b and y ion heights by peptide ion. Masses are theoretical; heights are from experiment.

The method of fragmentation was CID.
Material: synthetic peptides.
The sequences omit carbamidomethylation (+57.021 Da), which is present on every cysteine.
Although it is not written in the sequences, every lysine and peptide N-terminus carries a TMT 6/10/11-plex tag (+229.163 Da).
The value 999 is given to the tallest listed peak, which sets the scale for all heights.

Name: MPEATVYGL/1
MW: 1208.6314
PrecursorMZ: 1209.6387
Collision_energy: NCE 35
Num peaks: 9
361.211 90 b1+
458.263 10 b2+
587.306 210 b3+
658.343 190 b4+
759.391 539 b5+
849.435 360 y8+
858.459 899 b6+
1021.523 999 b7+
1078.544 390 b8+

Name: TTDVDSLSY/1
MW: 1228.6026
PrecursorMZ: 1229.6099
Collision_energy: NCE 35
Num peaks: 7
432.266 30 b2+
547.292 440 b3+
646.361 140 b4+
761.388 999 b5+
848.420 370 b6+
961.504 509 b7+
1048.536 460 b8+

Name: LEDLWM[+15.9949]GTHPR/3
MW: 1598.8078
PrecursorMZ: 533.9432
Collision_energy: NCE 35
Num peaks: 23
175.119 205 y1+
205.119 51 y3++
255.643 51 y4++
272.172 461 y2+
284.154 205 y5++
343.254 179 b1+
357.671 307 y6++
409.231 179 y3+
450.711 384 y7++
472.297 154 b2+
507.253 589 y8++
510.278 282 y4+
564.766 77 y9++
567.300 897 y5+
587.324 563 b3+
629.288 333 y10++
664.829 359 b9++
700.408 999 b4+
713.355 256 b10++
714.335 666 y6+
886.487 282 b5+
900.414 26 y7+
1033.523 26 b6+

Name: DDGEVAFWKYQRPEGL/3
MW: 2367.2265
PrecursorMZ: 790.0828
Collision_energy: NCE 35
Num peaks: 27
345.197 169 b1+
415.219 123 y4+
460.224 446 b2+
517.246 46 b3+
571.320 123 y5+
610.353 46 y8++
646.288 415 b4+
699.378 77 y6+
703.393 200 y9++
745.357 230 b5+
753.903 569 b9++
776.927 92 y10++
812.446 138 y11++
816.394 277 b6+
835.435 138 b10++
862.442 584 y7+
899.464 461 b11++
926.501 31 y13++
955.012 999 y14++
963.462 230 b7+
977.515 230 b12++
1012.526 261 y15++
1149.541 46 b8+
1219.700 77 y8+
1405.779 61 y9+
1552.847 15 y10+
1623.885 15 y11+